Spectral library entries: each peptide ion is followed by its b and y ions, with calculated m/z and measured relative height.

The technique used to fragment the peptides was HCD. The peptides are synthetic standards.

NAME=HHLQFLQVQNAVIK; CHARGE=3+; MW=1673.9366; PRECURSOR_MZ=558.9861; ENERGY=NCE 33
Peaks
moz: 663.336 int: 1000 id: b5
moz: 516.268 int: 644 id: b4
moz: 771.472 int: 499 id: y7
moz: 672.404 int: 388 id: y6
moz: 899.531 int: 356 id: y8
moz: 776.420 int: 343 id: b6
moz: 275.125 int: 314 id: b2
moz: 258.638 int: 279 id: b4++
moz: 332.172 int: 239 id: b5++
moz: 904.479 int: 217 id: b7
moz: 544.345 int: 208 id: y5
moz: 147.113 int: 166 id: y1
moz: 260.197 int: 148 id: y2
moz: 388.209 int: 132 id: b3
moz: 388.714 int: 115 id: b6++
moz: 452.743 int: 109 id: b7++
moz: 623.328 int: 98 id: b10++
moz: 430.302 int: 84 id: y4
moz: 359.265 int: 73 id: y3
moz: 1003.547 int: 72 id: b8
moz: 658.847 int: 54 id: b11++
moz: 1012.615 int: 33 id: y9
moz: 502.277 int: 32 id: b8++
moz: 386.240 int: 14 id: y7++
moz: 566.307 int: 11 id: b9++

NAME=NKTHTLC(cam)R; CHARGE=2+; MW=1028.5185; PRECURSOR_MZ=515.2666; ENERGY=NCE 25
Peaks
moz: 787.388 int: 1000 id: y6
moz: 686.340 int: 540 id: y5
moz: 243.145 int: 281 id: b2
moz: 549.281 int: 191 id: y4
moz: 458.245 int: 188 id: y7++
moz: 344.193 int: 175 id: b3
moz: 394.198 int: 145 id: y6++
moz: 481.252 int: 69 id: b4
moz: 448.234 int: 64 id: y3
moz: 175.119 int: 37 id: y1
moz: 335.150 int: 31 id: y2
moz: 855.414 int: 29 id: b7
moz: 343.674 int: 20 id: y5++

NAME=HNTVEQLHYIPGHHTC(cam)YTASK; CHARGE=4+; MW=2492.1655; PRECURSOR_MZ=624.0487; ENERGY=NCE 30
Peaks
moz: 629.785 int: 1000 id: y11++
moz: 480.238 int: 730 id: b8++
moz: 618.312 int: 625 id: b10++
moz: 830.371 int: 610 id: y7
moz: 484.219 int: 557 id: y8++
moz: 252.109 int: 546 id: b2
moz: 561.770 int: 503 id: b9++
moz: 822.410 int: 485 id: b7
moz: 767.859 int: 409 id: y13++
moz: 786.043 int: 371 id: y20+++
moz: 147.113 int: 361 id: y1
moz: 763.879 int: 326 id: b13++
moz: 748.029 int: 301 id: y19+++
moz: 234.145 int: 294 id: y2
moz: 709.326 int: 270 id: b6
moz: 836.388 int: 269 id: y14++
moz: 581.259 int: 251 id: y10++
moz: 581.268 int: 251 id: b5
moz: 686.327 int: 247 id: y12++
moz: 1235.617 int: 151 id: b10
moz: 729.324 int: 129 id: y6
moz: 1258.563 int: 106 id: y11
moz: 967.430 int: 99 id: y8
moz: 406.230 int: 91 id: y4
moz: 557.928 int: 86 id: y14+++
moz: 714.346 int: 84 id: y18+++

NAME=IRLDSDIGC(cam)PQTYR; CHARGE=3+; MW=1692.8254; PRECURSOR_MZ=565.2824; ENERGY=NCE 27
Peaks
moz: 664.341 int: 1000 id: y5
moz: 700.362 int: 436 id: b6
moz: 332.674 int: 388 id: y5++
moz: 870.468 int: 315 id: b8
moz: 813.446 int: 207 id: b7
moz: 881.393 int: 164 id: y7
moz: 1030.499 int: 158 id: b9
moz: 439.230 int: 71 id: y3
moz: 824.372 int: 67 id: y6
moz: 567.289 int: 61 id: y4
moz: 412.690 int: 59 id: y6++
moz: 435.738 int: 47 id: b8++
moz: 407.227 int: 35 id: b7++
moz: 350.685 int: 34 id: b6++
moz: 515.753 int: 29 id: b9++
moz: 338.182 int: 26 id: y2
moz: 175.119 int: 22 id: y1
moz: 498.303 int: 15 id: b4
moz: 585.336 int: 9 id: b5
moz: 270.192 int: 4 id: b2
moz: 293.171 int: 4 id: b5++
moz: 441.200 int: 3 id: y7++
moz: 497.742 int: 3 id: y8++

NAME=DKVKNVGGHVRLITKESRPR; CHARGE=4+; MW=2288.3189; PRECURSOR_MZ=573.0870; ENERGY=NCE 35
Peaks
moz: 649.717 int: 1000 id: y17+++
moz: 607.018 int: 759 id: y16+++
moz: 258.152 int: 656 id: y6+++
moz: 258.156 int: 656 id: y4++
moz: 682.740 int: 433 id: y18+++
moz: 244.129 int: 379 id: b2
moz: 272.172 int: 324 id: y2
moz: 175.119 int: 276 id: y1
moz: 343.198 int: 260 id: b3
moz: 535.981 int: 257 id: y14+++
moz: 569.004 int: 222 id: y15+++
moz: 803.468 int: 157 id: y14++
moz: 910.024 int: 127 id: y16++
moz: 853.003 int: 75 id: y15++
moz: 774.958 int: 56 id: y13++
moz: 725.438 int: 49 id: y19+++
moz: 550.333 int: 38 id: y9++
moz: 888.018 int: 32 id: b16++
moz: 437.249 int: 32 id: y7++
moz: 516.974 int: 30 id: y13+++
moz: 823.497 int: 26 id: b15++
moz: 873.490 int: 21 id: y7
moz: 471.293 int: 20 id: b4
moz: 322.677 int: 15 id: y5++
moz: 497.967 int: 15 id: y12+++
moz: 595.841 int: 14 id: b11++
moz: 452.281 int: 13 id: y11+++
moz: 428.273 int: 13 id: y3
moz: 621.358 int: 13 id: b17+++
moz: 493.791 int: 10 id: y8++

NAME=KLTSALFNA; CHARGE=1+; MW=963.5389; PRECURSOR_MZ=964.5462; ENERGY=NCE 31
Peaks
moz: 614.387 int: 1000 id: b6
moz: 761.456 int: 759 id: b7
moz: 501.303 int: 446 id: b5
moz: 875.499 int: 254 id: b8
moz: 242.186 int: 164 id: b2
moz: 343.234 int: 146 id: b3
moz: 430.266 int: 140 id: b4

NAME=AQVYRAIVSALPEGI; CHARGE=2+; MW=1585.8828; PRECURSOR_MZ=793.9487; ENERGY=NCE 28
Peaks
moz: 415.219 int: 1000 id: y4
moz: 1172.679 int: 890 id: b11
moz: 1059.595 int: 150 id: b10
moz: 901.525 int: 127 id: b8
moz: 528.303 int: 77 id: y5
moz: 785.440 int: 59 id: y8
moz: 802.457 int: 52 id: b7
moz: 988.557 int: 36 id: b9
moz: 530.301 int: 31 id: b10++
moz: 318.166 int: 25 id: y3
moz: 200.103 int: 23 id: b2
moz: 686.372 int: 22 id: y7
moz: 494.782 int: 16 id: b9++
moz: 189.123 int: 14 id: y2
moz: 586.843 int: 13 id: b11++
moz: 1288.726 int: 12 id: y12
moz: 132.102 int: 10 id: y1
moz: 451.266 int: 10 id: b8++
moz: 401.732 int: 8 id: b7++
moz: 689.373 int: 7 id: b6
moz: 599.340 int: 7 id: y6
moz: 299.171 int: 7 id: b3
moz: 1387.794 int: 7 id: y13
moz: 1398.774 int: 7 id: b13
moz: 635.369 int: 7 id: b12++
moz: 618.336 int: 7 id: b5
moz: 1455.795 int: 6 id: b14